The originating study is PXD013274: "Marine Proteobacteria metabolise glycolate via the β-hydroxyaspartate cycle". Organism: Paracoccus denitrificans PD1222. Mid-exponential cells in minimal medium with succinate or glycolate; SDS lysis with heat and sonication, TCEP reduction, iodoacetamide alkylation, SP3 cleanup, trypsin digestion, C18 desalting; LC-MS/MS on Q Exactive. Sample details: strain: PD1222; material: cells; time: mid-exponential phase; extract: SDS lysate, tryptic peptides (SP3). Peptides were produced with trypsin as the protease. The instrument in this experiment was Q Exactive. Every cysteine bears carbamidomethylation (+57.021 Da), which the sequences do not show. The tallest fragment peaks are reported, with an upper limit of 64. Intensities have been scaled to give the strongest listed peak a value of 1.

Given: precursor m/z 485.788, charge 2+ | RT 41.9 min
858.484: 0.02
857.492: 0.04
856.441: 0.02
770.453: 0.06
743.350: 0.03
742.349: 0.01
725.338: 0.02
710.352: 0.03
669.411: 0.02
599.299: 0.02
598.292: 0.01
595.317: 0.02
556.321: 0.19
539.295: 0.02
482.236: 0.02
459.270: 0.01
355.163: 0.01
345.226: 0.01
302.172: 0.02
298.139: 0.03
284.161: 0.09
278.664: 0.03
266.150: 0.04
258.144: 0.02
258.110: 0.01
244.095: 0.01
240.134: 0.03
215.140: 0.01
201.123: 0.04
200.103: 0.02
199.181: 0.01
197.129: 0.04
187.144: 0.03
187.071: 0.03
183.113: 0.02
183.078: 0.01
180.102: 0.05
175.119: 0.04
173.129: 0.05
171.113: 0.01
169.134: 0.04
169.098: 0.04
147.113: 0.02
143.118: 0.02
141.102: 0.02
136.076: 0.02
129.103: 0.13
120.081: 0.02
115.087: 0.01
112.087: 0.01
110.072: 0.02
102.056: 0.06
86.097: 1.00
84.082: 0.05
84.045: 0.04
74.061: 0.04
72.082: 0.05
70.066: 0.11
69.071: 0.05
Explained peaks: 86.097 (Imm-L/I), 556.321 (y5), 70.066 (Imm-P), 284.161 (b3-H2O), 770.453 (y7), 173.129 (a2), 857.492 (y8), 74.061 (Imm-T), 201.123 (b2), 175.119 (y1), 197.129 (TL-H2O internal), 187.144 (TL-CO internal), 278.664 (y5 2+), 669.411 (y6), 143.118 (GL-CO internal), 302.172 (b3), 183.113 (b2-H2O), 539.295 (y5-NH3), 215.140 (TL internal), 171.113 (GL internal), 459.270 (y4), 112.087 (Imm-R-NH3), 345.226 (y3)
Ranking:
- ISTLPNGLR - 0.99
Monoisotopic mass: 969.5607 Da
Explained intensity: 65%
Cleavages seen: 7 of 8
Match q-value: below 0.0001
Protein: Peptidase M16 domain protein (Pden_4314, A1BA34)
Residues: 6-14
Organism: Paracoccus denitrificans
Residues the ladder does not order: G7-L8